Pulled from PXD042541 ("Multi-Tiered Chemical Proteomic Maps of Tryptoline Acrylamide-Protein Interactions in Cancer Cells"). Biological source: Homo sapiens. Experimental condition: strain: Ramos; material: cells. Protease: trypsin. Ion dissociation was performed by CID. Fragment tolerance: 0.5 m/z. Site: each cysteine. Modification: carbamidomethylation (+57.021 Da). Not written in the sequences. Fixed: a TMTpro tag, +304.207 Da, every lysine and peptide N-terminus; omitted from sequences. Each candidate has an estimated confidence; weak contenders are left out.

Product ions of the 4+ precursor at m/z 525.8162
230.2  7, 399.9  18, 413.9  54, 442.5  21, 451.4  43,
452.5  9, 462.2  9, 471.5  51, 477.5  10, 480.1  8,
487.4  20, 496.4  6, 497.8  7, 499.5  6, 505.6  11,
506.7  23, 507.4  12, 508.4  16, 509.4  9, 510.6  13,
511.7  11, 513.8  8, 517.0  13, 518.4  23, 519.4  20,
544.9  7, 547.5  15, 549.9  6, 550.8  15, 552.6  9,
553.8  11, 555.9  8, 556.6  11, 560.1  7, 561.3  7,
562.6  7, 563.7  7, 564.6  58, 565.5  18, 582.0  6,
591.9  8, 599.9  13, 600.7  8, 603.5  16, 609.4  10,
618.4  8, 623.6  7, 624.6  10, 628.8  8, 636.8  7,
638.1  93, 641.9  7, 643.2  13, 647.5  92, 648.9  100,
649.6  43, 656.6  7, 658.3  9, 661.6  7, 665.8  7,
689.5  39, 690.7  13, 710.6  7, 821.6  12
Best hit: LEAAHFDEKK
Match confidence: 99%
Modified residues: only the fixed ones; Error: +7.6 ppm; Explained intensity: 37%; Bond coverage: 7 of 9; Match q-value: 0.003; Source protein: Probable ATP-dependent RNA helicase DDX49 (DDX49, Q9Y6V7); Species: Homo sapiens; Order not shown by the fragments: L1-E2, D7-E8
Peak labels:
m/z 451.4: y1
m/z 442.5: y2(2+)
m/z 564.6: y4(2+)
m/z 638.1: y5(2+)
m/z 471.5: y6(3+)
m/z 547.5: b2
m/z 618.4: b3
m/z 689.5: b4
m/z 413.9: b5(2+)
m/z 487.4: b6(2+)
m/z 609.4: b8(2+)
m/z 452.5: y1 isotope
m/z 690.7: b4 isotope